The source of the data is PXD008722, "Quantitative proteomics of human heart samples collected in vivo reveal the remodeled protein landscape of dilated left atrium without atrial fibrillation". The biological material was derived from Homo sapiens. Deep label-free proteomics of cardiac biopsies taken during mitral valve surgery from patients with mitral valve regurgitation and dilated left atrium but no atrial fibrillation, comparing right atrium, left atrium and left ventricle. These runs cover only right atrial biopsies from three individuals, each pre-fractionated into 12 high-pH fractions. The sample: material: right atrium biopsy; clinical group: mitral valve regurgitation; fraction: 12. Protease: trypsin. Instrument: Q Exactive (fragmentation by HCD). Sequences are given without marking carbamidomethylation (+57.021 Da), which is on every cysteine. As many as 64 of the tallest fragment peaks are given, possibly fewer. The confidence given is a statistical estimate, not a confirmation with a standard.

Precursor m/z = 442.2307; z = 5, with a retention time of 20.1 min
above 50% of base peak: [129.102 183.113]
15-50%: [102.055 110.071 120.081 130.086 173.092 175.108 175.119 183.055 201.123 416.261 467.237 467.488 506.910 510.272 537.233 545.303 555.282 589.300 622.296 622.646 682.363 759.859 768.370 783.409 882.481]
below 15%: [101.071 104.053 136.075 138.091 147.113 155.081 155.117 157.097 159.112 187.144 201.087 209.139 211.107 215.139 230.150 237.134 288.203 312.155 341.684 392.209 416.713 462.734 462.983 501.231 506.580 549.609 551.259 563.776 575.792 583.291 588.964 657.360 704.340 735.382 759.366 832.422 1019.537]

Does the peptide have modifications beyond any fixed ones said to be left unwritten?
No, none.

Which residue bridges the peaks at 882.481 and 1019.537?
The gap equals 137.056 and corresponds to histidine (H), which has a residue mass of 137.059.

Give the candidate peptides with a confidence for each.
  EVITTKQEQMHVTHEQIR [0.99]

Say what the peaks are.
101.071 is Imm-Q, 102.055 is a1, 104.053 is Imm-M, 110.071 is Imm-H, 175.119 is y1, 187.144 is internal-IT-CO, 201.123 is a2, 209.139 is internal-HV-CO, 211.107 is b2-H2O, 215.139 is internal-IT, 230.150 is internal-TK, 237.134 is internal-HV, 288.203 is y2, 341.684 is y5^2, 392.209 is y6^2, 416.261 is y3, 510.272 is y8^2, 545.303 is y4, 555.282 is y13^3, 575.792 is y9^2, 588.964 is y14^3, 589.300 is y14^3 isotope, 622.646 is y15^3, 682.363 is y5, 704.340 is y11^2, 759.366 is y12-H2O^2, 759.859 is y12-NH3^2, 768.370 is y12^2, 783.409 is y6, 832.422 is y13^2, 882.481 is y7, 1019.537 is y8

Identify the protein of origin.
Titin (TTN, Q8WZ42), residues 497 to 514.

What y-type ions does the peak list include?
y1, y2, y3, y4, y5, y6, y7, y8, y9, y11, y12, y13, y14 and y15.

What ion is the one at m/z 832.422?
m/z: 832.422 | Ion: y13^2 | Description: the last 13 residues (KQEQMHVTHEQIR), charge 2+

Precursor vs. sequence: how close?
The error is +0.3 ppm relative to the theoretical m/z of 442.2306.